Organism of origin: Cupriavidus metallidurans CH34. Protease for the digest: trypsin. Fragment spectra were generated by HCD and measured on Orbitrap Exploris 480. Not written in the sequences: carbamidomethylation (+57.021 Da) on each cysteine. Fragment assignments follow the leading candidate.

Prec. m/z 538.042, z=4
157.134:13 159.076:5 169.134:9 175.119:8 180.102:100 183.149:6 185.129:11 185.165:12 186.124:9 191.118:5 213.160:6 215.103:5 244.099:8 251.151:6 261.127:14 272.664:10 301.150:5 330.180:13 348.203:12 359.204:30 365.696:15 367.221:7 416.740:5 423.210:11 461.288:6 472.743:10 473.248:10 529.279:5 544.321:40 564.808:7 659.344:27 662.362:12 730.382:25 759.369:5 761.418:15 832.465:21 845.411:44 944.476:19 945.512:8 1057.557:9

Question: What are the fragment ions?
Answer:
- 175.119: y1 +R
- 359.204: y3 +PS
- 544.321: y5 +GK
- 272.664: y5^2
- 659.344: y6 +N[+0.9840]
- 330.180: y6^2
- 730.382: y7 +A
- 365.696: y7^2
- 845.411: y8 +D
- 423.210: y8^2
- 944.476: y9 +V
- 472.743: y9^2
- 1057.557: y10 +L
- 564.808: y11^2 +A
- 261.127: b2 +LM[+15.9949]
- 662.362: y13-H2O^2
- 157.134: AL-CO internal
- 185.129: AL internal
- 185.165: LV-CO internal
- 186.124: GK internal
- 213.160: LV internal
- 215.103: VD internal
- 251.151: LH internal
- 301.150: SNV internal
- 348.203: PLH internal
- 461.288: PLHI internal
- 473.248: y9^2 isotope

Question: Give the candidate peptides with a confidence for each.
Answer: LM[+15.9949]PLHISNVALVDAN[+0.9840]GKPSR
P(correct): 99%